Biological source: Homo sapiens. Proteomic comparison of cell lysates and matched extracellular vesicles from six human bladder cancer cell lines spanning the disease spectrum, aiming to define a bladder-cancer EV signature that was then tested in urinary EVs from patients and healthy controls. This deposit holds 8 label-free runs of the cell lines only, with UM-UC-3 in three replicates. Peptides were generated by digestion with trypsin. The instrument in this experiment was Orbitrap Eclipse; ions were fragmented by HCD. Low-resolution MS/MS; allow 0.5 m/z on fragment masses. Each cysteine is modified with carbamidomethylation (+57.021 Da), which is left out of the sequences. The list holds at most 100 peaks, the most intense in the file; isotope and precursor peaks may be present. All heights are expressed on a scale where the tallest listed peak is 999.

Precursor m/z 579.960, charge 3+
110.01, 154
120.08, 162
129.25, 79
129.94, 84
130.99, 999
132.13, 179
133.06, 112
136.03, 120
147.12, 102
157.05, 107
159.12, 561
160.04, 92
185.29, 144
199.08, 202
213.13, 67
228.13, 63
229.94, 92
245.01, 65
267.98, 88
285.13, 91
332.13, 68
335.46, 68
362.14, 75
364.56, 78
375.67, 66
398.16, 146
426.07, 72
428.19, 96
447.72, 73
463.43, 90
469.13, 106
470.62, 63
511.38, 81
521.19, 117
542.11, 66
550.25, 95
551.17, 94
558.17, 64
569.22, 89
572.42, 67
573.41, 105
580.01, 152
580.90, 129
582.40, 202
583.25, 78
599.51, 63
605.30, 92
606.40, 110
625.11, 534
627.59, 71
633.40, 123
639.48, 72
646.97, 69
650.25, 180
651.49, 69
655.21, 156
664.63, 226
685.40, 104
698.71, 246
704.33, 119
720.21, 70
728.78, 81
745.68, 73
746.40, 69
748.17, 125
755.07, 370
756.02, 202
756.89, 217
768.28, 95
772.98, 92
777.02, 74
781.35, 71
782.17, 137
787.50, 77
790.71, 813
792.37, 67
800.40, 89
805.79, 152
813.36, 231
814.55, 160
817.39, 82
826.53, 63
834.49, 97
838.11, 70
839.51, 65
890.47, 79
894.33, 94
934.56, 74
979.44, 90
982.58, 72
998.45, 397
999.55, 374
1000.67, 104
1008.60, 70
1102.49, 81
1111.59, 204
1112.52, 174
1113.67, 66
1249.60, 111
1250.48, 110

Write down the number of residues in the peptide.
15 residues.

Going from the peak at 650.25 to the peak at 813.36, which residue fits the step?
The residue mass of tyrosine (Y) is 163.06, which matches the gap of 163.11.

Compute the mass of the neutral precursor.
That works out to 1736.858 Da: (m/z − 1.00728) × 3.

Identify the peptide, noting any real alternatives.
SAALFHLGQYETCLK
Est. probability: 0.99

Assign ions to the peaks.
110.01: H immonium, 120.08: F immonium, 130.99: a2, 136.03: Y immonium, 147.12: y1, 159.12: b2, 229.94: b3, 463.43: b9(2+), 521.19: y4, 625.11: y10(2+), 650.25: y5, 698.71: y11(2+), 755.07: y12(2+), 787.50: b14-18(2+), 790.71: y13(2+), 813.36: y6, 998.45: y8, 1111.59: y9, 1112.52: y9 isotope

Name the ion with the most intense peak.
The ion observed at m/z 130.99 is a2. It represents the first 2 residues (SA), charge 1+, minus CO.

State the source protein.
Protein-lysine N-methyltransferase SMYD4 (SMYD4, Q8IYR2), residues 113 to 127.

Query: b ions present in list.
b2, b3 and b9.